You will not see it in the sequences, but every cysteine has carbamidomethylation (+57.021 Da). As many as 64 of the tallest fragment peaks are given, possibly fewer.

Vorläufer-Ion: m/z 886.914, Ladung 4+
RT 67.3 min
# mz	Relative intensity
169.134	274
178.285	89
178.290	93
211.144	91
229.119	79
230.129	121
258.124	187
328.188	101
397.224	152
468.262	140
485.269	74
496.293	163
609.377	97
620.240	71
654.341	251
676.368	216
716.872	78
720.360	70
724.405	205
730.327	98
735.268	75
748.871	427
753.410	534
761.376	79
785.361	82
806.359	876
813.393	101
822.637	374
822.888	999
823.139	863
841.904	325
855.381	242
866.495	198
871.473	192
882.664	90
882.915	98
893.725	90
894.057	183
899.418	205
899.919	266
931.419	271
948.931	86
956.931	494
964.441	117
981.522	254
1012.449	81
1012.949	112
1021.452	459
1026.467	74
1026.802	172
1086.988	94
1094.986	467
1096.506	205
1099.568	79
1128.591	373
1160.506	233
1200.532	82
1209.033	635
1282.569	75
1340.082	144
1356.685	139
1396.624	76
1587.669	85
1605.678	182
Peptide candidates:
1) WAPLWVIDFPMFEDDGEGGLTAM(+15.99)HHPFTSPK 0.98
Modifications: oxidation on M23
Formula: C165H230N38O46S2
Theoretical neutral mass: 3543.6268 Da
Intensity explained: 89%
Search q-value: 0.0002
Source protein: Aspartate--tRNA ligase (aspS, Q8XCI7)
Residues: 425-455
Order not shown by the fragments: W1-A2, P3-L4, G19-H25, P26-K31
Ions assigned: 211.144 int PL; 229.119 int ID; 230.129 a2; 258.124 b2; 328.188 int VID; 397.224 int PLW; 468.262 b4; 496.293 int PLWV; 609.377 int PLWVI; 620.240 int PMFED; 654.341 b5; 676.368 y6; 716.872 y14-CH4SO(2+); 720.360 y13(2+); 724.405 int PLWVID; 730.327 y20(3+); 735.268 int PMFEDD; 748.871 y14(2+); 753.410 b6; 806.359 y22(3+); 813.393 y15(2+); 822.637 y29(4+); 822.888 y29(4+) iso1; 823.139 y29(4+) iso2; 841.904 y16(2+); 855.381 y23(3+); 866.495 b7; 882.664 precursor-NH3(4+); 882.915 precursor-NH3(4+) iso1; 893.725 y24(3+); 894.057 y24(3+) iso1; 899.418 y17(2+); 899.919 y17(2+) iso1; 931.419 y25(3+); 956.931 y18(2+); 964.441 y26(3+); 981.522 b8; 1012.449 y19-H2O(2+); 1012.949 y19-H2O(2+) iso1; 1021.452 y19(2+); 1026.467 y27(3+); 1026.802 y27(3+) iso1; 1094.986 y20(2+); 1096.506 y29(3+); 1128.591 b9; 1160.506 y21(2+); 1209.033 y22(2+); 1282.569 y23(2+); 1340.082 y24(2+); 1356.685 b11; 1396.624 y25(2+)

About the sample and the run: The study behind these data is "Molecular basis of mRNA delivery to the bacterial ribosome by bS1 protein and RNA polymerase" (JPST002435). Sample organism: Escherichia coli. Conditions of this sample: fraction: peptide SEC fraction 6. Digested with trypsin. Note that the data were acquired on Orbitrap Fusion Lumos with HCD fragmentation.